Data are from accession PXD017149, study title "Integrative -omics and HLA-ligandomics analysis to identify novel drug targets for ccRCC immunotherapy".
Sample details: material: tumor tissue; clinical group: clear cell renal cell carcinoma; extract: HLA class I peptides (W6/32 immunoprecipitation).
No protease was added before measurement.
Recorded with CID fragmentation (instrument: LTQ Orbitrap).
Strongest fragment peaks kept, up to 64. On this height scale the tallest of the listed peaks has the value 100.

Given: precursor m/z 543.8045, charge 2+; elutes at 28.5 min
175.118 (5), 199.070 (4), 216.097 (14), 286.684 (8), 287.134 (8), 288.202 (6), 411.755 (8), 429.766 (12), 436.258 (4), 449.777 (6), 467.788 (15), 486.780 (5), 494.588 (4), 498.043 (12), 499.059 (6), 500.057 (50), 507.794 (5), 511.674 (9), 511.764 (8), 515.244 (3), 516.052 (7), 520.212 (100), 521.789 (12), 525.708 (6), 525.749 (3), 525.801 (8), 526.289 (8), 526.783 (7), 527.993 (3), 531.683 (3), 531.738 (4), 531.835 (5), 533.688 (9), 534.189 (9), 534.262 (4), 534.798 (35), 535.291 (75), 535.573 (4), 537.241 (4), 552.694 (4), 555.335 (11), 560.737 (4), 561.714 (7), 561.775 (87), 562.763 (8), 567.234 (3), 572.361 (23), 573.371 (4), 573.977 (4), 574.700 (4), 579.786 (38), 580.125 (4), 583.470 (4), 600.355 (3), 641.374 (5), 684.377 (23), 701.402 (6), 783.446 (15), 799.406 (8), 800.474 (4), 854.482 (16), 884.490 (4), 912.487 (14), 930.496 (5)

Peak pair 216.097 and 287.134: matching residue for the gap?
The step is 71.037; alanine (A) has residue mass 71.037 and matches it.

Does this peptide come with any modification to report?
Nope.

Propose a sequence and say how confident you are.
1) NTAVEQRLR, 99%

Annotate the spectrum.
- y1, 175.12
- y2, 288.20
- y4, 572.36
- y4^2+, 286.68
- y5, 701.40
- y6, 800.47
- y7^2+, 436.26
- y8^2+, 486.78
- b2, 216.10
- b3, 287.13
- b5, 515.24
- b7, 799.41
- b8, 912.49
- y4-NH3, 555.34
- y5-NH3, 684.38
- y6-NH3, 783.45
- y7-NH3, 854.48
- b2-NH3, 199.07
- a8, 884.49
- precursor-H2O^2+, 534.80
- precursor-NH3^2+, 535.29

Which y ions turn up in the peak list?
y1, y2, y4, y5, y6, y7 and y8.

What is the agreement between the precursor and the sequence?
A theoretical m/z of 543.8044 puts the error at +0.3 ppm.